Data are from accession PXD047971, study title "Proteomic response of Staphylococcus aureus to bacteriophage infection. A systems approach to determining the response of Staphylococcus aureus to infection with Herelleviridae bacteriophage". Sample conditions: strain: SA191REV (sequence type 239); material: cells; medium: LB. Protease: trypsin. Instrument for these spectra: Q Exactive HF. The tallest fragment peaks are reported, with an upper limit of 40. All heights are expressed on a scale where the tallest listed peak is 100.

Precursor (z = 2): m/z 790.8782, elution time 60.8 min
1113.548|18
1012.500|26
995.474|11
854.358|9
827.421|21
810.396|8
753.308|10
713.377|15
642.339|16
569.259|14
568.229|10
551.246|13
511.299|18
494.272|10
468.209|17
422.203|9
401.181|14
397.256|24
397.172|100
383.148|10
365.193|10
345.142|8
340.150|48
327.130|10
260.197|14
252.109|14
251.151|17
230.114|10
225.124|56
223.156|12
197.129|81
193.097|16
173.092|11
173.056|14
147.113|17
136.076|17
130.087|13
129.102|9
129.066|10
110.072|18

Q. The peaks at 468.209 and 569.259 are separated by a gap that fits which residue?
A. Difference 101.050, in line with threonine (T) (residue mass 101.048).

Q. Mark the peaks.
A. b4 (397.172), a2 (197.129), b2 (225.124), b3 (340.150), y9 (1012.500), y3 (397.256), y7 (827.421), y10 (1113.548), imm(H) (110.072), y4 (511.299), y1 (147.113), b5 (468.209), int. HI (251.151), y5 (642.339), y6 (713.377), y2 (260.197), b6 (569.259), int. DG (173.056), int. NH (252.109), int. TGQN (401.181), b6-H2O (551.246), y1-NH3 (130.087), int. HI-CO (223.156), y9-NH3 (995.474), int. AT (173.092), y4-NH3 (494.272), int. GAT (230.114), int. MNH (383.148), int. GA (129.066), int. NHI (365.193), y1-H2O (129.102), y7-NH3 (810.396), int. DGAT (345.142)

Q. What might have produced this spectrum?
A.
  [Gln->pyro-Glu]-QIDGATGQNAMNHIK, probability 99%

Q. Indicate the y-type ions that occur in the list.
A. y1, y2, y3, y4, y5, y6, y7, y9 and y10.